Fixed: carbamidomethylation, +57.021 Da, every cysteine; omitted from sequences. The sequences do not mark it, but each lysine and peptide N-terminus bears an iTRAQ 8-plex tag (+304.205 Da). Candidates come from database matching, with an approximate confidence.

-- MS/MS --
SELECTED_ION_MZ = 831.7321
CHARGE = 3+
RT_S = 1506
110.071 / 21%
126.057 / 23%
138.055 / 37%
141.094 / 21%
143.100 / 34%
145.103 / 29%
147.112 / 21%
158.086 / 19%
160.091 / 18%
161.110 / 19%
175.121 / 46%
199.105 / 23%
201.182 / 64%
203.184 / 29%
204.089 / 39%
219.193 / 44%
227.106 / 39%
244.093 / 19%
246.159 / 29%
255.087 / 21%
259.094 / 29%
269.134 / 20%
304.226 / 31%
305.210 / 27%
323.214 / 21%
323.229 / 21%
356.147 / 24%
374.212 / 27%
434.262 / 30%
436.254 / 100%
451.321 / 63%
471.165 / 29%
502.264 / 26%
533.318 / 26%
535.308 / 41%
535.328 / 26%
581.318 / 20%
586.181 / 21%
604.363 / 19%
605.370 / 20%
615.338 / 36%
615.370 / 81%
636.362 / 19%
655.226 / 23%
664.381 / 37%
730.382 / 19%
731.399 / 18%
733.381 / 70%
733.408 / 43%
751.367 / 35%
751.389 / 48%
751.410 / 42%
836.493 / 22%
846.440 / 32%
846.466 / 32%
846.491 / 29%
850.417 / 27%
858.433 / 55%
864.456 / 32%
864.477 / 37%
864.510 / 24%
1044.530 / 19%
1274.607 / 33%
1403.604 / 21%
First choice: MVESIPEEDDSVQDLQQAR
Confidence: 0.99
Alternatives: none close
Share of listed intensity explained: 31%
Taxon: Arachis hypogaea
Observed mass: 2492.174 Da
Residues whose order the peaks leave open: E3-S4, P6-E8, S11-V12, D14-L15
Ions assigned:
b1+	436.254
b4-H2O+	733.381
y7+	858.433
b4+	751.389
y1+	175.121
b5+	864.477
y11+	1274.607
b5-H2O+	846.466
y2+	246.159
y3+	374.212
intact tag	305.210
y4+	502.264
b2+	535.328
int PEE	356.147
y9+	1044.530
y6+	730.382
a3+	636.362

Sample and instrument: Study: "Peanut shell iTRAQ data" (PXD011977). The sample was sourced from Arachis hypogaea. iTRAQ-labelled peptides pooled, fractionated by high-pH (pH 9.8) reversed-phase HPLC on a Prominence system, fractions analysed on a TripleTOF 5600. Recorded for this sample: run type: fraction series; material: shell; extract: high-pH reversed-phase peptide fraction; itraq channels: mixed treatment conditions. The protein sample was treated with trypsin for digestion. The mass spectrometer was TripleTOF 5600.